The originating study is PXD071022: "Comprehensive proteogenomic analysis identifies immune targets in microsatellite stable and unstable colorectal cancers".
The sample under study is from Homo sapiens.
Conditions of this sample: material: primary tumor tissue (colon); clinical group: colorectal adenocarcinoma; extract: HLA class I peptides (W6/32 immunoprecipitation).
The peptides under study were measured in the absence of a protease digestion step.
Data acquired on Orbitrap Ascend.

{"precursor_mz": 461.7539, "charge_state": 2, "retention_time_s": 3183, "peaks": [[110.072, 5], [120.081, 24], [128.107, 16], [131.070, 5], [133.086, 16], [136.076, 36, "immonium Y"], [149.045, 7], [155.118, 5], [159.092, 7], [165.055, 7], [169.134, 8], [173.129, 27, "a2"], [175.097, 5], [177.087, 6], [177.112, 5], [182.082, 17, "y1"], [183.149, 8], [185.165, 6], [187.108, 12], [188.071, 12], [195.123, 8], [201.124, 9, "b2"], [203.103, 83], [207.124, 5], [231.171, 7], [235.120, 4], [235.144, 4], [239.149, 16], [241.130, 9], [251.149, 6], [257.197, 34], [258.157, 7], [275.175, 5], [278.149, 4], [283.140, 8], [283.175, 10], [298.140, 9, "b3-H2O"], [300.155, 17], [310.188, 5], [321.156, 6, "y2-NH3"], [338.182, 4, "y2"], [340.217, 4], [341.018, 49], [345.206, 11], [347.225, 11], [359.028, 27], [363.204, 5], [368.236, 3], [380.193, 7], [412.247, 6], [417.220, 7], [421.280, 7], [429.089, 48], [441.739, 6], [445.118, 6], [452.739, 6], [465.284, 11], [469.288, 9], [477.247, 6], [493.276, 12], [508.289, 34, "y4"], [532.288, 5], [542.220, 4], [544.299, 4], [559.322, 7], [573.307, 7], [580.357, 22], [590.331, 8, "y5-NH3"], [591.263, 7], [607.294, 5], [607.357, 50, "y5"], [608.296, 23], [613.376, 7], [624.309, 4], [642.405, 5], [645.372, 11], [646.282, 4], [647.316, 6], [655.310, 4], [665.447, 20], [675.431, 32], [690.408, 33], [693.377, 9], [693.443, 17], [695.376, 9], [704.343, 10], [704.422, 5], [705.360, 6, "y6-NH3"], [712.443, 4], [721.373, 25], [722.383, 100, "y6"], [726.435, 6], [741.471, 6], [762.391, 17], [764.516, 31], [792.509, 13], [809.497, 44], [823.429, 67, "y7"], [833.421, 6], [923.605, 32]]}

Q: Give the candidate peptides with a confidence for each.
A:
  VTDVGIRY	0.99

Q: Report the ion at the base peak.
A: The peak at m/z 722.383 is y6: the last 6 residues (DVGIRY), charge 1+.

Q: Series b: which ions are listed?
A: b2.

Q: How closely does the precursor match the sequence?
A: That is an error of +1.4 ppm, since the calculated m/z is 461.7533.